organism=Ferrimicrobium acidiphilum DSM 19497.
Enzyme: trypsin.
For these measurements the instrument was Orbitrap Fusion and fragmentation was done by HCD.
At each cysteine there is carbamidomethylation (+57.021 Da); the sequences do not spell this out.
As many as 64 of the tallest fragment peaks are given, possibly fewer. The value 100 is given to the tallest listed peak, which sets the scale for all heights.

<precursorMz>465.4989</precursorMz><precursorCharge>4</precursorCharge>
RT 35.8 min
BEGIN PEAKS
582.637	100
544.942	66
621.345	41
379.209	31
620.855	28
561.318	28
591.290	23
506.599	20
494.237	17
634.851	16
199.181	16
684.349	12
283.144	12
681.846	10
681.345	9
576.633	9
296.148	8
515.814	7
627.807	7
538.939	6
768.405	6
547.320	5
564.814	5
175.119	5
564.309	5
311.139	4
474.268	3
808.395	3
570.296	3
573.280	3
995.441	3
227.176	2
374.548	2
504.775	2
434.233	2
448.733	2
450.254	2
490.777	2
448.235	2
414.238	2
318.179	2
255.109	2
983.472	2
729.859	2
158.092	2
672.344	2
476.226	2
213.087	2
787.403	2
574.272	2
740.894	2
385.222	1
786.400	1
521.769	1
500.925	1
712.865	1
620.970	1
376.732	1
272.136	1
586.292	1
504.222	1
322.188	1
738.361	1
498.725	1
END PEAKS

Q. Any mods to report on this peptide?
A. No.

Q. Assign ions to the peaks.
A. 175.119 y1+ | 322.188 y2+ | 379.209 y3+ | 494.237 y4+ | 591.290 y5+ | 296.148 y5++ | 738.361 y6+ | 995.441 y8+ | 681.345 y11++ | 506.599 y12+++ | 544.942 y13+++ | 582.637 y14+++ | 227.176 b2+ | 561.318 b9++ | 374.548 b9+++ | 634.851 b10++ | 740.894 b12++ | 158.092 y1-NH3+ | 476.226 y4-H2O+ | 573.280 y5-H2O+ | 672.344 y11-H2O++ | 808.395 y13-NH3++ | 199.181 a2+ | 213.087 int(PD) | 272.136 int(DR) | 385.222 int(IDR) | 681.846 y11++ M+1

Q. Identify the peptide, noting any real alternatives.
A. LIDRPLRPCFPDGFR
Confidence in the match: 0.99

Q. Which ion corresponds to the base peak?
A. The ion y14+++ accounts for m/z 582.637: the last 14 residues (IDRPLRPCFPDGFR), charge 3+.